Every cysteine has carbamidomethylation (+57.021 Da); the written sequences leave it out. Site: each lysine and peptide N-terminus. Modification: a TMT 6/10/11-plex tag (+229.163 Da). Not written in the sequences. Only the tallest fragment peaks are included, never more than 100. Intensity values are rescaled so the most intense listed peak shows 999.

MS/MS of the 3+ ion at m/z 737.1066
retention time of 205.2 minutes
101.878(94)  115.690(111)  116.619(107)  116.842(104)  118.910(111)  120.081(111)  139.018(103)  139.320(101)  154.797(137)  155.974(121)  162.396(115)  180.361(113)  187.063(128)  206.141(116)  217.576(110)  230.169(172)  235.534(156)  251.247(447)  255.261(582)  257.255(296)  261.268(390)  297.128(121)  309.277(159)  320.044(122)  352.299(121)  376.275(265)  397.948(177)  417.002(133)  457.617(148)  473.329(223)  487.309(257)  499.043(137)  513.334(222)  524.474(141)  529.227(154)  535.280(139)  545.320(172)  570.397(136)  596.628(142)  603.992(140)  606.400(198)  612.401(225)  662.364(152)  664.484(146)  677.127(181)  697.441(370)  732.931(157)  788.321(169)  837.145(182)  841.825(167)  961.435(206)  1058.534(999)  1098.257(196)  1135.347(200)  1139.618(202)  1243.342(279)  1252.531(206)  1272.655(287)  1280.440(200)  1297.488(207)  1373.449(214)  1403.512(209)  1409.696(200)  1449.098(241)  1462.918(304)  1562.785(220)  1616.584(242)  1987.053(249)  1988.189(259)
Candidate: VASPIMDDITVLLVHK
Certainty: highly likely
Mods: only the fixed ones; Chemical formula: C95[13C]8H175N21[15N]2O27S; Calculated mass: 2208.2958 Da; Explained intensity: 20%; Bond coverage: 7 of 15; From protein: Vitellinogen open beta-sheet domain-containing protein (MGAL_10B011716, A0A8B6HL13); Neutral mass: 2208.298 Da
Annotated peaks: whole tag = 230.169, y1 = 376.275, b3 = 487.309, y2 = 513.334, y3 = 612.401, b5 = 697.441, b8 = 1058.534, b10 = 1272.655

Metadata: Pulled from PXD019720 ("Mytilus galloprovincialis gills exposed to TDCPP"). The origin of the sample is Mytilus galloprovincialis. The sample: run type: fraction series; material: gills; mixed conditions: control, solvent control (acetone) and TDCPP 10 µg/L at 7 and 28 days; extract: high pH reversed-phase peptide fraction; fraction: fraction 7. Proteins were cut into peptides with trypsin. MS instrument: LTQ Orbitrap Elite.